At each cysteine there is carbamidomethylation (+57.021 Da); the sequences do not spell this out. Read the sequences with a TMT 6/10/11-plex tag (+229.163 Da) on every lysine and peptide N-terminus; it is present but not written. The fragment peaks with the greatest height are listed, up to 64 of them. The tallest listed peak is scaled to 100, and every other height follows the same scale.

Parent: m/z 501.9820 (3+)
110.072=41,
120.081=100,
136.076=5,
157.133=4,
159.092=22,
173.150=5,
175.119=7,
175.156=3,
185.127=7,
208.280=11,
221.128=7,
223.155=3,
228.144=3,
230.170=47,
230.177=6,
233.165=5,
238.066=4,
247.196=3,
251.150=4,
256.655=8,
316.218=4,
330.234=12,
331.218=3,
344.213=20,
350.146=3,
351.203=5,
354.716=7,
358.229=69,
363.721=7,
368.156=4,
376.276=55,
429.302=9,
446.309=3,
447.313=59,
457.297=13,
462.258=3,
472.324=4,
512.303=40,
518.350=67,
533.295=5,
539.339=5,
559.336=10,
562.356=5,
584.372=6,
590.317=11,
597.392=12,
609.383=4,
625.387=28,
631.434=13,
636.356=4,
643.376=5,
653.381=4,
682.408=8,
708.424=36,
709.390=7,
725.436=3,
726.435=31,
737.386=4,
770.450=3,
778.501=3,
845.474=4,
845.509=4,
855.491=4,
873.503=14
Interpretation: QPGITFIAAK
P(correct): 99%
Other contenders: none in contention
Monoisotopic mass: 1502.9226 Da; Error: +1.0 ppm; Backbone bonds with an ion: 8 of 9; From protein: Cathepsin D (CTSD, P07339); Location: 185-194; Measured neutral mass: 1502.924 Da
Labelled peaks: 120.081 = immonium F, 358.229 = b1, 518.350 = y3, 447.313 = y2, 376.276 = y1, 230.170 = tag ion, 512.303 = b3, 708.424 = b5-H2O, 726.435 = b5, 625.387 = b4, 873.503 = b6, 631.434 = y4, 597.392 = a4, 330.234 = a1, 429.302 = y2-H2O, 185.127 = IA internal, 845.509 = a6, 855.491 = b6-H2O, 316.218 = y4²⁺, 157.133 = IA-CO internal, 778.501 = y5

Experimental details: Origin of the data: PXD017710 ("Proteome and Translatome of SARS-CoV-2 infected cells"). The sample is from Homo sapiens. Sample conditions: run type: fraction series; material: cells; fraction: 7. Proteins were cut into peptides with trypsin. Spectra were acquired by HCD fragmentation; the instrument was Q Exactive HF.